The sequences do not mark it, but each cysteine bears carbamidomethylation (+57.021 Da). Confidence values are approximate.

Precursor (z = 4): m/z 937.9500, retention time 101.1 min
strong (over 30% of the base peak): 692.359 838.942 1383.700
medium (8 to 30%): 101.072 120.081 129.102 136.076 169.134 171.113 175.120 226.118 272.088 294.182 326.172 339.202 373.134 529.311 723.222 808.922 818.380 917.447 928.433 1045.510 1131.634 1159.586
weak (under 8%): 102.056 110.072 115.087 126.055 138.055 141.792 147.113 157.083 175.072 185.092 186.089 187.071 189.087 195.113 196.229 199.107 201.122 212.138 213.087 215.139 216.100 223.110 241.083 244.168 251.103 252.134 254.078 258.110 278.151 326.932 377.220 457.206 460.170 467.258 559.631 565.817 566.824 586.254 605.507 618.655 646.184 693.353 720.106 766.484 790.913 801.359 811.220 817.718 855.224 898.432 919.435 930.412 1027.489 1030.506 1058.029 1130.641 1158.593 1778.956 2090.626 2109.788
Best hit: DSSTSYTETKDPSSGQEVATPPVPQLQVCEPKER as its M+1 isotope, 60%; or anything else, 40%
Observed mass: 3747.771 Da (M+1 peak)
Annotation: 175.120 is y1, 529.311 is y4, 818.380 is y6, 917.447 is y7, 1045.510 is y8, 1158.593 is y9, 1383.700 is y11, 692.359 is y11^2, 838.942 is y14^2, 559.631 is y14^3, 801.359 is y6-17, 1027.489 is y8-18, 272.088 is b3-18, 373.134 is b4-18, 460.170 is b5-18, 175.072 is a2, 171.113 is int(VA), 185.092 is int(PS), 186.089 is int(GQ), 189.087 is int(ST), 195.113 is int(PP), 199.107 is int(TP), 213.087 is int(DP), 226.118 is int(PQ), 251.103 is int(SY), 258.110 is int(QE), 294.182 is int(PPV), 339.202 is int(PQL), 457.206 is int(PSSGQ), 467.258 is int(PQLQ), 101.072 is imm(Q), 102.056 is imm(E), 136.076 is imm(Y), 1159.586 is y9 iso1

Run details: The sample comes from Homo sapiens. For digestion, trypsin was used. The technique used to fragment the peptides was HCD.